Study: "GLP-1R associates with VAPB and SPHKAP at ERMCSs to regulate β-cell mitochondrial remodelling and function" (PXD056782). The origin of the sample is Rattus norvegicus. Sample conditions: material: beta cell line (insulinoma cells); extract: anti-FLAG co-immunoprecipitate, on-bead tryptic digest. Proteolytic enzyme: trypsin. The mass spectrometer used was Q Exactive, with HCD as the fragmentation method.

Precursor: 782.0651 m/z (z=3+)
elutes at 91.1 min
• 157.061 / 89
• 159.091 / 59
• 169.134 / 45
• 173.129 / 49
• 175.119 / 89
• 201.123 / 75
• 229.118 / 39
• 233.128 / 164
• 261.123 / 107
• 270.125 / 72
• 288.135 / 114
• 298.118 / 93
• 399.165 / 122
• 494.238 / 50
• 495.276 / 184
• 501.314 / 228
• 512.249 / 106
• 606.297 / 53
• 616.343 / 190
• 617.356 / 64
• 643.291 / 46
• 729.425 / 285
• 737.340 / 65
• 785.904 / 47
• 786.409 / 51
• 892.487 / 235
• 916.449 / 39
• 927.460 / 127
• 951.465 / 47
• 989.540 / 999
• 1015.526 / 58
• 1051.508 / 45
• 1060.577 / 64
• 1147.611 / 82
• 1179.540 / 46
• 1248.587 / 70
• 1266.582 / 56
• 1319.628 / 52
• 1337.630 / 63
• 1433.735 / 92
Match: EWTLMLHGTQSAPYIDQVVR
Match confidence: 0.99
PTMs: none
Molecular formula: C105H162N28O31S
Monoisotopic mass: 2343.1682 Da
Bonds covered: 10 of 19
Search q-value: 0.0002
Protein: Neuroendocrine convertase 2 (Pcsk2, P28841)
Neutral mass: 2343.173 Da
Order not fixed by the main ion series: E1-L6, G8-Q10, Q17-V19
Interpreted peaks:
  175.119 y1
  501.314 y4
  616.343 y5
  729.425 y6
  892.487 y7
  989.540 y8
  495.276 y8++
  1060.577 y9
  1147.611 y10
  1433.735 y13
  785.904 y14++
  298.118 b2-H2O
  399.165 b3-H2O
  512.249 b4-H2O
  643.291 b5-H2O
  1051.508 b9-H2O
  1266.582 b11-H2O
  1337.630 b12-H2O
  288.135 a2
  201.123 int ID-CO
  229.118 int ID
  233.128 int PY-CO
  261.123 int PY
  159.091 imm. W
  786.409 y14++ iso1